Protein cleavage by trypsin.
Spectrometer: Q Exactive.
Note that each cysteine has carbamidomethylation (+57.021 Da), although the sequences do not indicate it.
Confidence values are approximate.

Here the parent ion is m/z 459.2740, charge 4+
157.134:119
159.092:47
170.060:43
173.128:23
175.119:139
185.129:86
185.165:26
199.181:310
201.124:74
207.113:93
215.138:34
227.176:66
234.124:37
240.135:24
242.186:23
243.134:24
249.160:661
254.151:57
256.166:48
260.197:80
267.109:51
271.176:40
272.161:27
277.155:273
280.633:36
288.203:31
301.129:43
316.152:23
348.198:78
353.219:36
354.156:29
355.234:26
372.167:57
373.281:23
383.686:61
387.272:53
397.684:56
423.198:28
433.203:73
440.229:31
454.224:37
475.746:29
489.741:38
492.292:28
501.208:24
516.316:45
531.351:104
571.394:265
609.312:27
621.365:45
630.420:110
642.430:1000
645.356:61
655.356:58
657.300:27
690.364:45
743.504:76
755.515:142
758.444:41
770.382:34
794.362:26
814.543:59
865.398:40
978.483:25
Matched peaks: y2 (260.197) | y3 (373.281) | y5 (531.351) | y6 (630.420) | y7 (743.504) | y8 (814.543) | b2 (227.176) | y2-H2O (242.186) | a2 (199.181)
Possible sequences:
1. LIAYHEVGHAIVGTLLK, probability 90%
Precursor mass error: +8.5 ppm; Intensity explained: 16%; Cleavages seen: 7 of 16; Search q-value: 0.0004; Stretches of unproven order: A3-H9, G13-T14, L16-K17